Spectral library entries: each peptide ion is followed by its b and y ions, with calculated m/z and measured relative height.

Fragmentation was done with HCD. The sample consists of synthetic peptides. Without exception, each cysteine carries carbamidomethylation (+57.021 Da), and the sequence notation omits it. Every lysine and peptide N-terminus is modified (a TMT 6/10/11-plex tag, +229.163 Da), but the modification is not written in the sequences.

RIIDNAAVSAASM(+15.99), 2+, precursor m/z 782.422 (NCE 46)
166.053 84 y1
253.085 61 y2
324.122 5 y3
386.271 26 b1
456.777 82 b6++
492.295 100 b7++
499.355 5 b2
541.830 19 b8++
585.346 10 b9++
612.439 7 b3
727.466 62 b4
841.509 21 b5
912.546 21 b6
983.584 27 b7
1082.652 3 b8

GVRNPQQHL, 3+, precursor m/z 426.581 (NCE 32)
132.102 9 y1
269.161 15 y2
271.684 8 b3++
287.192 1 b1
311.669 2 y5++
328.706 13 b4++
377.232 2 b5++
386.260 5 b2
397.219 1 y3
441.261 44 b6++
496.275 2 y8++
505.291 100 b7++
542.361 2 b3
573.820 19 b8++
622.331 3 y5
881.515 5 b6
1009.574 4 b7

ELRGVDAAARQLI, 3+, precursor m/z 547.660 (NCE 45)
132.102 15 y1
245.186 7 y2
314.703 23 b3++
343.213 8 b4++
359.213 45 b1
373.245 1 y3
392.748 6 b5++
450.261 100 b6++
485.780 27 b7++
521.298 42 b8++
529.346 2 y4
556.817 25 b9++
585.341 10 y11++
600.383 10 y5
628.398 2 b3
634.867 10 b10++
641.883 9 y12++
671.420 14 y6
742.457 35 y7
857.484 12 y8
899.515 3 b6
956.552 3 y9
1013.574 7 y10
1041.589 2 b8
1112.626 2 b9

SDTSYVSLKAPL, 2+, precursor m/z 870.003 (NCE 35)
229.155 11 y2
317.202 11 b1
432.229 47 b2
533.277 8 b3
620.309 17 b4
657.450 22 y4
711.906 3 y11++
720.411 100 b9++
755.930 76 b10++
770.534 6 y5
783.372 23 b5
804.456 3 b11++
857.566 19 y6
882.441 22 b6
956.634 6 y7
969.473 16 b7
1082.557 8 b8
1119.698 4 y8
1307.777 5 y10
1510.852 3 b10

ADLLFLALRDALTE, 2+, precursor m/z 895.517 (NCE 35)
249.108 10 y2
301.207 24 b1
416.234 100 b2
529.318 37 b3
642.402 31 b4
679.406 29 b10++
714.924 14 b11++
771.466 14 b12++
789.471 43 b5
821.990 13 b13++
902.555 16 b6
973.592 17 b7
1001.563 18 y9
1148.631 14 y10
1374.799 11 y12

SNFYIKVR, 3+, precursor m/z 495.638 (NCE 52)
175.119 81 y1
274.187 16 y2
317.202 36 b1
431.245 100 b2
578.314 49 b3
631.445 4 y3
741.377 20 b4
744.529 3 y4
854.461 4 b5
907.593 3 y5

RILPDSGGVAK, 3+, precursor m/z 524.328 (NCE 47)
193.639 58 b1++
250.181 12 b2++
306.723 14 b3++
355.250 12 b4++
376.276 65 y1
386.271 35 b1
412.763 70 b5++
447.313 100 y2
456.279 7 b6++
484.790 14 b7++
499.355 5 b2
513.301 16 b8++
546.381 8 y3
562.835 2 b9++
603.403 8 y4
612.439 6 b3
660.424 9 y5
747.456 11 y6
824.519 13 b5
862.483 3 y7
911.551 1 b6
959.536 3 y8
968.573 2 b7
1025.594 9 b8